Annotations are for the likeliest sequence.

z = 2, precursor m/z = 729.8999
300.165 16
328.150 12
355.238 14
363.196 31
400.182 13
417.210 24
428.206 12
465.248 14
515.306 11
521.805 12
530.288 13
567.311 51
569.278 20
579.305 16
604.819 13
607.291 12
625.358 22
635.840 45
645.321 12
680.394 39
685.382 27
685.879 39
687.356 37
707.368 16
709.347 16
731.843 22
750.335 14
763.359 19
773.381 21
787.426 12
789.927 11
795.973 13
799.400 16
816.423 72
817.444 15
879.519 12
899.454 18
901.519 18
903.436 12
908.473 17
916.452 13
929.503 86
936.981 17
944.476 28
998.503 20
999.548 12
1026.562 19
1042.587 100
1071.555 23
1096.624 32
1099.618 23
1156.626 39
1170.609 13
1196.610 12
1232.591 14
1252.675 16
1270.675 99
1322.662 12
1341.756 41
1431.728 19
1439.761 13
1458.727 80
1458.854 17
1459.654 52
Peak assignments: 363.196 (b3), 400.182 (y5-NH3), 417.210 (y5), 521.805 (b9++), 530.288 (y6), 567.311 (internal PDLQI), 635.840 (b12++), 680.394 (internal PDLQII), 685.382 (b13++), 685.879 (y13-NH3++), 799.400 (b7-NH3), 816.423 (b7), 929.503 (b8), 999.548 (y10), 1042.587 (b9), 1099.618 (b10), 1156.626 (b11), 1252.675 (b12-H2O), 1270.675 (b12)
Rank 1: AKYPDLQIIGGNVA
Estimated confidence: confident, 99%
Could also be: none close
Mods: none | Mass error: -1.8 ppm | Bonds covered: 9 of 13 | Precursor neutral mass: 1457.785 Da | Peptide ends: one end was not made by the enzyme | Order taken from the database: A1-Y3, D5-Q7

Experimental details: Species in the dataset: Saccharomyces cerevisiae and Escherichia coli str. K-12 substr. W3110. Enzyme: trypsin. Instrument | Bruker Daltonics timsTOF series.